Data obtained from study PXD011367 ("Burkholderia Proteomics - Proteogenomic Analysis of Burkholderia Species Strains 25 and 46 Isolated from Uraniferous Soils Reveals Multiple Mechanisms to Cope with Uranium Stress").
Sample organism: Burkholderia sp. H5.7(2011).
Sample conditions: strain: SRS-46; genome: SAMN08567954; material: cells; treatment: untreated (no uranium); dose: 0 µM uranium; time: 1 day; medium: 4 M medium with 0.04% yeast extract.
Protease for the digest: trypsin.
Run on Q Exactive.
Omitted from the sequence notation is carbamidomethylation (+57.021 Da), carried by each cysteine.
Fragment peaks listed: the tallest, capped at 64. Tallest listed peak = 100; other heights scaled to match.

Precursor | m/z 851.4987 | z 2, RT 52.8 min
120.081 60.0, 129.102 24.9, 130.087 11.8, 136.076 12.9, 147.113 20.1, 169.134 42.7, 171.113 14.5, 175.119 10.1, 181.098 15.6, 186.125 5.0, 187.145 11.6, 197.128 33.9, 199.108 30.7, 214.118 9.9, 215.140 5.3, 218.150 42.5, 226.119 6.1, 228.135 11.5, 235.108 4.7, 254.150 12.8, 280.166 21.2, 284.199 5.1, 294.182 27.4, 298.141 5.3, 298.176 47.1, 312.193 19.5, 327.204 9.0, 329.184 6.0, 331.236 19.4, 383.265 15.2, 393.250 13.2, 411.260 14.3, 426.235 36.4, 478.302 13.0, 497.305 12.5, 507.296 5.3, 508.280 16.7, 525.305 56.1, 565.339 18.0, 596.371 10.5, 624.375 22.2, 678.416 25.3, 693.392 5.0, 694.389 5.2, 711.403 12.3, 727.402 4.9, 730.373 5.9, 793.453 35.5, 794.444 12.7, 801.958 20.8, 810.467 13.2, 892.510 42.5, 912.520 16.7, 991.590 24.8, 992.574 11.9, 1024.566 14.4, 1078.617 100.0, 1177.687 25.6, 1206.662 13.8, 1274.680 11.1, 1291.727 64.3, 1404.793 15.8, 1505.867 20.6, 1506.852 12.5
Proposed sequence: VPTINVSVVDLSFIAK [very strong]
Calculated monoisotopic mass: 1700.9713 Da
Precursor mass error: +6.8 ppm
Intensity explained: 89%
Bond coverage: 15 of 15
Source protein: Glyceraldehyde-3-phosphate dehydrogenase (gapA, A0A0J5WG59)
Precursor neutral mass: 1700.983 Da
Order not shown by the fragments: none
Fragment assignments: 147.11: y1, 218.15: y2, 331.24: y3, 478.30: y4, 565.34: y5, 678.42: y6, 793.45: y7, 892.51: y8, 991.59: y9, 1078.62: y10, 1177.69: y11, 1291.73: y12, 1404.79: y13, 1505.87: y14, 801.96: y15 2+, 197.13: b2, 298.18: b3, 411.26: b4, 525.31: b5, 624.38: b6, 711.40: b7, 810.47: b8, 1024.57: b10, 129.10: y1-H2O, 130.09: y1-NH3, 280.17: b3-H2O, 393.25: b4-H2O, 507.30: b5-H2O, 508.28: b5-NH3, 693.39: b7-H2O, 1206.66: b12-H2O, 169.13: a2, 383.27: a4, 497.31: a5, 171.11: PT-CO internal, 181.10: PT-H2O internal, 186.13: NV-CO internal, 187.15: TI-CO internal, 199.11: PT internal, 214.12: NV internal, 215.14: TI internal, 228.14: IN internal, 235.11: SF internal, 294.18: PTI-H2O internal, 312.19: PTI internal, 327.20: INV internal, 329.18: TIN internal, 426.24: PTIN internal, 120.08: imm. F